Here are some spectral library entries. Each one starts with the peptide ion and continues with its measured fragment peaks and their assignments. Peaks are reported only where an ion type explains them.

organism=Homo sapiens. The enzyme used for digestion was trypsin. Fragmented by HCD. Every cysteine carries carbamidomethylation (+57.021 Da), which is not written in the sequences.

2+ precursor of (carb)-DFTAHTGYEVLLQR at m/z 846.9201
120.0820 18 immonium F
175.1192 26 y1
209.1033 11 internal AH
239.1142 11 internal HT
303.1776 8 y2
306.1085 14 b2
310.1513 8 internal TAH
389.1459 34 b3-H2O
407.1560 13 b3
416.2609 8 y3
454.3028 24 internal VLLQ
457.2207 19 internal FTAH
460.1828 16 b4-H2O
529.3457 10 y4
599.3227 41 y10-H2O^2+
608.3277 18 y10^2+
615.2515 8 b5
628.4135 13 y5
757.4575 13 y6
837.9156 7 prec-H2O^2+
920.5194 16 y7
977.5427 74 y8
1060.5786 7 y9-H2O
1078.5897 100 y9
1197.6433 7 y10-H2O
1215.6495 51 y10
1286.6866 19 y11
1387.7325 7 y12
Certainty: secure

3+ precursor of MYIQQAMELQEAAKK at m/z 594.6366
129.1029 24 y1-H2O
130.0868 5 y1-NH3
136.0761 27 immonium Y
147.1131 10 y1
200.1391 4 internal AK
242.1507 16 internal IQ
267.1172 100 a2
275.2081 4 y2
295.1117 25 b2
346.2473 5 y3
370.2084 5 internal IQQ
417.2834 15 y4
546.3235 12 y5
615.3199 15 y11-NH3^2+
657.3604 5 y6-NH3
674.3874 12 y6
678.8535 14 y12-H2O^2+
679.3506 23 y12-NH3^2+
787.4702 17 y7
916.5179 21 y8
1047.5568 20 y9
1118.5934 23 y10
1229.6290 12 y11-NH3
Certainty: secure